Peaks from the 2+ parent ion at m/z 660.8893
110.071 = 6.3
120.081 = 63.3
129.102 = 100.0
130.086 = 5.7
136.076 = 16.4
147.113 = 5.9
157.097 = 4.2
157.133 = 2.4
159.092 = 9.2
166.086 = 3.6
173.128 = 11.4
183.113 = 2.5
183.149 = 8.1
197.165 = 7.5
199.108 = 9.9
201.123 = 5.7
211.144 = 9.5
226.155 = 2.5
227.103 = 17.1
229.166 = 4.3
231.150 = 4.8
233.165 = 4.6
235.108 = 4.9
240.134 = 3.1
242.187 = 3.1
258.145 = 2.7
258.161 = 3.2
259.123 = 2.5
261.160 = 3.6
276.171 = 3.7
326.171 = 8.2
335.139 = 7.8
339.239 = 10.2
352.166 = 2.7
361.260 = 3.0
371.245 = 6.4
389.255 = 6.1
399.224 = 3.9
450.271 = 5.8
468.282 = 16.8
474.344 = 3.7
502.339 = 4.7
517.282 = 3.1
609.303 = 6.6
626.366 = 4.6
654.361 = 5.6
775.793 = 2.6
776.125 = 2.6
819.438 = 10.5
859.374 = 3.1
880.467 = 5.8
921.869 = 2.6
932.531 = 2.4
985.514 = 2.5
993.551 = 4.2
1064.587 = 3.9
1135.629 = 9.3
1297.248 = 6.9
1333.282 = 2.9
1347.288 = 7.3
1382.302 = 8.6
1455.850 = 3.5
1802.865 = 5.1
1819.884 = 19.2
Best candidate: KFIIPLKEWF 0.99
Formula: C69H101N13O13 | Matched intensity: 30% | Backbone bonds with an ion: 6 of 9 | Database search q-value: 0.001 | Neutral mass: 1319.764 Da | Order taken from the database: K1-F2, P5-L6, K7-E8
Assignments:
120.081 immonium F
159.092 immonium W
166.086 y1
258.161 b2-H2O
276.171 b2
339.239 internal-PLK
352.166 y2
361.260 a3
371.245 b3-H2O
389.255 b3
468.282 internal-PLKE
474.344 a4
502.339 b4
609.303 y4
654.361 internal-PLKEW
819.438 y6
932.531 y7

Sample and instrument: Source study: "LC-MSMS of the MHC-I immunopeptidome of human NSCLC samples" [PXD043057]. Sample source (organism): Homo sapiens. The workflow contained no protease digestion step. Which instrument? orbitrap.